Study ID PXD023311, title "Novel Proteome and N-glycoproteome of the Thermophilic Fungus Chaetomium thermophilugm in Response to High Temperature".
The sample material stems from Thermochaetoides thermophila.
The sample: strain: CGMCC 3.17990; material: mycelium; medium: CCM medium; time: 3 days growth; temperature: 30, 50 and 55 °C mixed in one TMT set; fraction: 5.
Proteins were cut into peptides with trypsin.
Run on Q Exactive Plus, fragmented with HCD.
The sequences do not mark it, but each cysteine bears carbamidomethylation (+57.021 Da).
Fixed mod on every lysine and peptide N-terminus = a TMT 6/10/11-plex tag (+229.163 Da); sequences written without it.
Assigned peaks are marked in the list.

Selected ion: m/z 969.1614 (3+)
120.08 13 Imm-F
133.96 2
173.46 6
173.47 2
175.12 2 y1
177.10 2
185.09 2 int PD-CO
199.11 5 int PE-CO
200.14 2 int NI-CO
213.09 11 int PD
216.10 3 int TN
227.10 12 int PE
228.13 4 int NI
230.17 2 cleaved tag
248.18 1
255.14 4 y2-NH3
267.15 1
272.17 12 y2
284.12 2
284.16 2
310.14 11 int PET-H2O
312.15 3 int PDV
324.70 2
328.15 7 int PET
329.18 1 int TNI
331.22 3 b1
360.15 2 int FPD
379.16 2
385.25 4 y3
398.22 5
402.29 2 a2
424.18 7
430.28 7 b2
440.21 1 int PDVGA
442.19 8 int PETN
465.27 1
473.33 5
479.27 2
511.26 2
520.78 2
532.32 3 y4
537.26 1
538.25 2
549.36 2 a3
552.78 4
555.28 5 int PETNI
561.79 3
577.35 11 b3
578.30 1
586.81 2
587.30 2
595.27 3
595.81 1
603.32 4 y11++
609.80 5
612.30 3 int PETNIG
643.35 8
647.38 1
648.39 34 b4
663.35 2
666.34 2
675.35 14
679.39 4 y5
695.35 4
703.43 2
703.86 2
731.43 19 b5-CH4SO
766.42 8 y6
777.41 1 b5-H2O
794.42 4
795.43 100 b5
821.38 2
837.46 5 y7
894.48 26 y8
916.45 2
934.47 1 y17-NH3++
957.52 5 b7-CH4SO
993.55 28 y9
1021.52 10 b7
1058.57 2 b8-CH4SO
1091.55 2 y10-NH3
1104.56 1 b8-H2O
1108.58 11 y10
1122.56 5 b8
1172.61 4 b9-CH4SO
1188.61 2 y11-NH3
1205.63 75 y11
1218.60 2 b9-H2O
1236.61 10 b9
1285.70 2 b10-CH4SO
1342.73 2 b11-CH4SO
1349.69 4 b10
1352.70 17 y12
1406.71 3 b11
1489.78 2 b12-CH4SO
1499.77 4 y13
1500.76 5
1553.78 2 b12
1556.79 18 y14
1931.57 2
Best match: TVFAM(ox)PETNIGFFPDVGASFFLPR
Assignment confidence: 0.99
Modifications: oxidation on M5; Error: -3.4 ppm; Intensity explained: 82%; Backbone bonds with an ion: 22 of 23; From protein: 3-hydroxyisobutyryl-CoA hydrolase (CTHT_0061360, G0SFA5); Position in protein: 205-228; Protein's organism: Chaetomium thermophilum; Neutral mass: 2904.462 Da